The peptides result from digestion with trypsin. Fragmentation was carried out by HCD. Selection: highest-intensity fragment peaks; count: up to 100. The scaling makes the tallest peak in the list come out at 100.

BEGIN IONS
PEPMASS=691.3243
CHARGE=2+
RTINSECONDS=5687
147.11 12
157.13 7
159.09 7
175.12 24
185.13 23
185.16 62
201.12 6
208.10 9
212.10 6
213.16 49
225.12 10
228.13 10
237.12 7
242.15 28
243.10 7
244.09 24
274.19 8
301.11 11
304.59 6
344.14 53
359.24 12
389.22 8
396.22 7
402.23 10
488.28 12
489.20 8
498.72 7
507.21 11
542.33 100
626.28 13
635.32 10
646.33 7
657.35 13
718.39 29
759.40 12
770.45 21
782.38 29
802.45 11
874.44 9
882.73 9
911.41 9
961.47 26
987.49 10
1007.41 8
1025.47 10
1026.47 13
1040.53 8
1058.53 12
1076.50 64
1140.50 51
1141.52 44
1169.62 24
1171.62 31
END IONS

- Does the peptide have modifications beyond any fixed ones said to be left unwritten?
  Yes. The peptide carries the following: oxidation on M7.

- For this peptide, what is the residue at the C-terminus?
  Arginine, written R.

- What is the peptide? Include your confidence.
  LQDNEFM(ox)EALR, probability 99%

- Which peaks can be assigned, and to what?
  175.12 [y1+] | 359.24 [y3+] | 488.28 [y4+] | 782.38 [y6+] | 1025.47 [y8+] | 1140.50 [y9+] | 242.15 [b2+] | 961.47 [y8-CH4SO+] | 1076.50 [y9-CH4SO+] | 225.12 [b2-NH3+]